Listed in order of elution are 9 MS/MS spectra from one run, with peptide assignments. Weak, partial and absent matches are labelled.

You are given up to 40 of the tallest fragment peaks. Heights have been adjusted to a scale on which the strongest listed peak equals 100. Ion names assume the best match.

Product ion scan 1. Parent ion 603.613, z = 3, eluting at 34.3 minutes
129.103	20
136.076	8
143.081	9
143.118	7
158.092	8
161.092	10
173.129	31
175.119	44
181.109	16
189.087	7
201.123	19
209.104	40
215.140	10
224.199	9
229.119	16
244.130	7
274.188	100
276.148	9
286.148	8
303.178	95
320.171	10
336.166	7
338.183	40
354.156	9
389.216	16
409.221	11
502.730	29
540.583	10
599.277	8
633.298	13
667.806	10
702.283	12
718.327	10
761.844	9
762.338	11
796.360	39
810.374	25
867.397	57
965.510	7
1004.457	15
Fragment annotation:
158.092	y1-NH3
161.092	a2
175.119	y1
189.087	b2
540.583	y13^3
599.277	y9^2
667.806	y10^2
718.327	y11^2
761.844	y12^2
810.374	y13^2
Peptide call: STPSTHADRFEWMSR via the M+1 peak (90%)

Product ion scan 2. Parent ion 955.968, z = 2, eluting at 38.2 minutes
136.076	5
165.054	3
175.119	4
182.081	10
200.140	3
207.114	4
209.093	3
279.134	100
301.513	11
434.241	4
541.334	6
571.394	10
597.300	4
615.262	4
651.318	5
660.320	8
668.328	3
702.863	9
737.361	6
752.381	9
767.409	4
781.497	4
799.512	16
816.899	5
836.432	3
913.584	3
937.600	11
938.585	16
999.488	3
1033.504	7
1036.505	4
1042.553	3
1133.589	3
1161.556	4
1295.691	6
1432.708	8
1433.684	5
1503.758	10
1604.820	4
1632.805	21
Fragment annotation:
136.076	immonium Y
182.081	y1
200.140	b2
279.134	y2
434.241	b4
597.300	b5
651.318	b6-NH3
660.320	b13^2
668.328	b6
752.381	b15^2
767.409	b7
816.899	b16^2
1033.504	b9
1161.556	b11
1432.708	b14
1503.758	b15
1632.805	b16
Peptide call: KAYAYAVEHGATGIAEPY (99%)

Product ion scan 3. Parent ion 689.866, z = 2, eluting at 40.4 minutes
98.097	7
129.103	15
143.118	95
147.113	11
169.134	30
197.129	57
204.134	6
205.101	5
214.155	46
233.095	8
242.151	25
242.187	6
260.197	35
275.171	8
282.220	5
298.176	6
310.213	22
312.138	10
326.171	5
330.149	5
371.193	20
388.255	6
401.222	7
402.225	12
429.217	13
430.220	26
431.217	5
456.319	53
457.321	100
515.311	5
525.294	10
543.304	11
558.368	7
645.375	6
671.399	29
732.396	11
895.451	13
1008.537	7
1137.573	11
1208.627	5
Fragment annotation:
129.103	y1-H2O
143.118	a1
147.113	y1
204.134	y2
214.155	a2
242.151	b2
275.171	y3
371.193	b3
388.255	y4
732.396	y7
895.451	y8
1008.537	y9
1137.573	y10
1208.627	y11
Peptide call: (cam)-LAELYSQELAGK (85%)

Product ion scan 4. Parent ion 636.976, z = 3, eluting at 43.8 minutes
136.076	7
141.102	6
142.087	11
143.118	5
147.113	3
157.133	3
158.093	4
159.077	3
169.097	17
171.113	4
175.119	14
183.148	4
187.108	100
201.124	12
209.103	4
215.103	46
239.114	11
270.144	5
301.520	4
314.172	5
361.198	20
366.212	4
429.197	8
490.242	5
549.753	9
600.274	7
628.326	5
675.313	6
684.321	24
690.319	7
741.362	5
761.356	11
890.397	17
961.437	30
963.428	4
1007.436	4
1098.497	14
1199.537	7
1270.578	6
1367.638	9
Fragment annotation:
141.102	PA-CO internal
158.093	y1-NH3
169.097	PA internal
175.119	y1
187.108	a2
209.103	HA internal
215.103	b2
239.114	TH internal
270.144	PAT internal
314.172	b3
361.198	y2
429.197	b4
490.242	y3
549.753	y9^2
600.274	y10^2
675.313	y12-H2O^2
684.321	y12^2
690.319	y5
761.356	y6
890.397	y7
961.437	y8
1098.497	y9
1199.537	y10
1270.578	y11
1367.638	y12
Peptide call: DVVDIPATHAEAAEEWR (99%)

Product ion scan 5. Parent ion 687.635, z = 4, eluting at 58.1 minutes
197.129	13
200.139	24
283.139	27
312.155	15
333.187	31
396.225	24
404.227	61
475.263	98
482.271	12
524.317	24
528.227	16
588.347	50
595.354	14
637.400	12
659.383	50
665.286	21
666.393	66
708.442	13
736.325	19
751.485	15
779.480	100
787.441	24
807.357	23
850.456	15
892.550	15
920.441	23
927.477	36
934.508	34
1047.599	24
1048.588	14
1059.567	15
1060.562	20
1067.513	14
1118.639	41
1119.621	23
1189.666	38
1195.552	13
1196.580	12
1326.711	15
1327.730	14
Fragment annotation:
197.129	PV internal
200.139	AK internal
283.139	PGQ internal
312.155	PVD internal
333.187	y3
396.225	PGQI internal
404.227	y4
475.263	y5
528.227	PVDSE internal
588.347	y6
659.383	y7
665.286	PVDSEH internal
666.393	b7
751.485	a8
779.480	b8
787.441	y8
892.550	b9
927.477	y18^2
934.508	y9
1047.599	y10
1118.639	y11
1189.666	y12
1326.711	y13
Peptide call: ALAKPGQIIPVDSEHAALFQALAAGTR via the M+2 peak (99%)

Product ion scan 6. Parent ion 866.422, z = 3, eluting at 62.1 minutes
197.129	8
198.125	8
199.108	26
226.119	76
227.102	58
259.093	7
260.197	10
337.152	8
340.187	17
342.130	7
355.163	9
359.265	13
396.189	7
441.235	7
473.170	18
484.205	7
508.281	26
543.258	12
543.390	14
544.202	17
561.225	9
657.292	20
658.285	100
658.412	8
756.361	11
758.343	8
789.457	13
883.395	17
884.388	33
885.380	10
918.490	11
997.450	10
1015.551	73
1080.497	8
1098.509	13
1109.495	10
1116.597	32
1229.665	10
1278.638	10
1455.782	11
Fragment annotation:
259.093	b2
260.197	y2
337.152	EPQ-H2O internal
340.187	PEI internal
342.130	DPE internal
355.163	EPQ internal
359.265	y3
396.189	PPSN internal
441.235	PEIT internal
473.170	PEMD internal
484.205	b4
508.281	y9^2
543.258	PPSNF internal
543.390	y5
657.292	PEMDAI internal
658.285	PPSNFD internal
658.412	y6
789.457	y7
918.490	y8
1015.551	y9
1116.597	y10
1229.665	y11
1455.782	y13
Peptide call: EEPQPPSNFDPEITPEMDAIVLK via the M+1 peak (90%); else EEPQPPSN(deam)FDPEITPEMDAIVLK (5%)
The 1 Da shift has two readings: isotope or deamidation.

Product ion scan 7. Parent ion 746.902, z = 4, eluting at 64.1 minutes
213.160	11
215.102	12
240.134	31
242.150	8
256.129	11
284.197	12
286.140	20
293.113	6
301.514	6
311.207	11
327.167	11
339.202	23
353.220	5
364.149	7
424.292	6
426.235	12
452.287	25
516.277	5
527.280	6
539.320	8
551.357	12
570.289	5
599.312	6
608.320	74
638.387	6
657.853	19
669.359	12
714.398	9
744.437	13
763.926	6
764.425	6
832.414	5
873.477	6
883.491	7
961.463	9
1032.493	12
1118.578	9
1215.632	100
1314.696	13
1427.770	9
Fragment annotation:
213.160	VL internal
215.102	b2
240.134	PAA internal
242.150	LQ internal
256.129	SPA internal
284.197	AVL internal
286.140	b3
293.113	YE internal
327.167	SPAA internal
339.202	PAAV internal
364.149	AYE internal
452.287	PAAVL internal
516.277	y10^2
527.280	b5
551.357	PAAVLV internal
599.312	y12-H2O^2
608.320	y12^2
657.853	y13^2
669.359	b7
714.398	y14^2
744.437	y7
763.926	y15^2
764.425	y15^2 iso1
832.414	b8
873.477	y8
883.491	y18^2
961.463	b9
1032.493	b10
1118.578	y11
1215.632	y12
1314.696	y13
1427.770	y14
Peptide call: VDALQAAYEAVSPAAVLVPSSAEGKEIAAR via the M+1 peak (99%)

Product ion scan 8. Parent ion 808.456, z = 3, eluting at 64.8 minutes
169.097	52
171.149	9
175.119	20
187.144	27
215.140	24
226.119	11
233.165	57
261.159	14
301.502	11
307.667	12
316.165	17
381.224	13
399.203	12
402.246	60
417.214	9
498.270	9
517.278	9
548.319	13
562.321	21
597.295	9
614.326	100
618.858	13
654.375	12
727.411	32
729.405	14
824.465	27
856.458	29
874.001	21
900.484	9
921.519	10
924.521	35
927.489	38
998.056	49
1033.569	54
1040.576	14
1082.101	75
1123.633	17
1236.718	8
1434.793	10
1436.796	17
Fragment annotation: none
Peptide call: no reliable match

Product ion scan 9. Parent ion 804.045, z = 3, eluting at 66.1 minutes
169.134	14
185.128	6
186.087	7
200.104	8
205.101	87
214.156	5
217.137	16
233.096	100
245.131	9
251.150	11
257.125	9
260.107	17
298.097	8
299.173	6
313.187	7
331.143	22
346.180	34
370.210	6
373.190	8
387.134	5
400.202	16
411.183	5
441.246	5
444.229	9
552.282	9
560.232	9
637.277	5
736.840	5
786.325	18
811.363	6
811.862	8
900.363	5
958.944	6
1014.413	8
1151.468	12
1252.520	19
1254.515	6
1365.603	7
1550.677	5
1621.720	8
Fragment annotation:
185.128	AI internal
186.087	AN internal
200.104	QA internal
205.101	a2
233.096	b2
245.131	y2-H2O
251.150	HL internal
257.125	ANA internal
260.107	MQ internal
298.097	C(cam)H internal
299.173	IAN internal
313.187	QAI internal
331.143	MQA internal
346.180	b3
370.210	AIAN internal
373.190	IMQ internal
387.134	PEC(cam) internal
400.202	y3
411.183	C(cam)HL internal
444.229	IMQA internal
560.232	y4
637.277	PEC(cam)HL internal
786.325	y6
811.363	y14^2
811.862	y14^2 iso1
900.363	y7
958.944	y17-NH3^2
1014.413	y8
1151.468	y9
1252.520	y10
1365.603	y11
1550.677	y13
1621.720	y14
Peptide call: TMIMQAIANAITHNNPEC(cam)HLM (99%)

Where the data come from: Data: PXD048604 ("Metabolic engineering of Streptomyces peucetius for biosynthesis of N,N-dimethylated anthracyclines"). Taxon: Streptomyces peucetius subsp. caesius. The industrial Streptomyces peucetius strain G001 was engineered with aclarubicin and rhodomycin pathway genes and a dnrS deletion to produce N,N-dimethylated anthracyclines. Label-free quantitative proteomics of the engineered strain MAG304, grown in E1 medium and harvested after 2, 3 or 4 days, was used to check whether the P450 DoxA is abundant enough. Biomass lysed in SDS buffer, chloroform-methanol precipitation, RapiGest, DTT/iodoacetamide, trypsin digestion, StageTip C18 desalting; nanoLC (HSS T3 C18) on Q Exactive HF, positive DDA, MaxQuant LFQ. The protease used was trypsin. Spectra were acquired by HCD fragmentation; the instrument was Q Exactive HF.